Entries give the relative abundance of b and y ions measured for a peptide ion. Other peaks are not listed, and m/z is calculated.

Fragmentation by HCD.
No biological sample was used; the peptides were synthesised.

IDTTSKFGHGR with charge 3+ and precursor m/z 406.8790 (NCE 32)
175.119	32	y1
229.118	14	b2
232.140	13	y2
351.196	10	y6++
369.199	9	y3
394.712	17	y7++
426.221	50	y4
445.236	15	y8++
495.759	15	y9++
553.273	21	y10++
573.289	100	y5
701.384	26	y6
788.416	44	y7
889.464	16	y8

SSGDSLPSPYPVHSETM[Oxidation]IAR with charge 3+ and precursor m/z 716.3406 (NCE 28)
175.071	4	b2
347.120	9	b4
434.152	4	b5
480.732	2	y8++
547.236	9	b6
578.793	14	y10++
660.324	2	y11++
708.851	26	y12++
752.367	10	y13++
800.893	100	y14++
823.398	4	y7
857.435	6	y15++
900.951	5	y16++
958.465	2	y17++
960.457	4	y8
986.975	5	y18++
1156.578	8	y10

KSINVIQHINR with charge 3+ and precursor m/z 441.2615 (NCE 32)
175.119	18	y1
216.134	2	b2
270.156	23	y4++
289.162	29	y2
329.218	2	b3
334.185	2	y5++
390.727	14	y6++
402.246	51	y3
440.262	10	y7++
443.261	6	b4
460.769	2	b8++
497.283	29	y8++
539.305	95	y4
542.330	34	b5
553.825	11	y9++
597.341	18	y10++
655.414	7	b6
667.363	100	y5
780.448	75	y6
783.472	3	b7
879.516	21	y7
993.559	42	y8

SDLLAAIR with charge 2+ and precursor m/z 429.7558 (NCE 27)
175.119	7	y1
203.066	15	b2
272.184	1	y5++
288.203	4	y2
316.150	26	b3
328.726	1	y6++
359.240	15	y3
429.234	2	b4
430.277	100	y4
543.361	54	y5
656.445	23	y6
771.472	2	y7